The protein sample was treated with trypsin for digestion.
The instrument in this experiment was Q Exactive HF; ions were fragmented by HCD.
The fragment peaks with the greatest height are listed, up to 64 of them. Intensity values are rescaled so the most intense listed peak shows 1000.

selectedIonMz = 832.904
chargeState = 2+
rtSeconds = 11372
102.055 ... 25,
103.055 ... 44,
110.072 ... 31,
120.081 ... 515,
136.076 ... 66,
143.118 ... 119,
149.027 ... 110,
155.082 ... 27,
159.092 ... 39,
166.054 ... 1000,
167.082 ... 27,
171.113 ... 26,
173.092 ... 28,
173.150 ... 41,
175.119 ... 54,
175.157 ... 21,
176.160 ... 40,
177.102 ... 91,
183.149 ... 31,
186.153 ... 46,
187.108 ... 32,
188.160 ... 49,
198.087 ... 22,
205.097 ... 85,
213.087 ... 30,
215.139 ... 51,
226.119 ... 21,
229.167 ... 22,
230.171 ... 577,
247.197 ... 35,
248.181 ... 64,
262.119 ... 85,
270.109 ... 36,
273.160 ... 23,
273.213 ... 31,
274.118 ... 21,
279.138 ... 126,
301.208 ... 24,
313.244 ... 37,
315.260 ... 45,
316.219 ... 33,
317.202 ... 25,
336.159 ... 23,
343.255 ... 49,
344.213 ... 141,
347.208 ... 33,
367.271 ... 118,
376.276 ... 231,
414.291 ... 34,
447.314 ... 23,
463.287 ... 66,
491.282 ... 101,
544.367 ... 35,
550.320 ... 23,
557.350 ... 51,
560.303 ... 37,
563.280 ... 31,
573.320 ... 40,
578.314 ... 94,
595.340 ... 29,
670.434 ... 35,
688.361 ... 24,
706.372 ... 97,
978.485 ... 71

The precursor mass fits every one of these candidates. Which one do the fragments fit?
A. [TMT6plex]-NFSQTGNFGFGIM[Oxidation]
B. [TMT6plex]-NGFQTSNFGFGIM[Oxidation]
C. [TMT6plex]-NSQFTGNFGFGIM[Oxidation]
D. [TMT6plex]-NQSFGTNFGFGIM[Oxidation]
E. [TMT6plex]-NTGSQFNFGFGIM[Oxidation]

A, sequence [TMT6plex]-NFSQTGNFGFGIM[Oxidation].

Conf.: 0.99
Peak assignments: y1 at 166.054 | y2 at 279.138 | y3 at 336.159 | b1 at 344.213 | b2 at 491.282 | b3 at 578.314 | b4 at 706.372 | b7 at 978.485 | y1-CH4SO at 102.055 | y2-CH4SO at 215.139 | b3-H2O at 560.303 | b4-H2O at 688.361 | a1 at 316.219 | a2 at 463.287 | a3 at 550.320 | int. GI-CO at 143.118 | int. GI at 171.113 | int. FG-CO at 177.102 | int. FG at 205.097 | int. NF at 262.119 | immonium F at 120.081 | cleaved tag at 230.171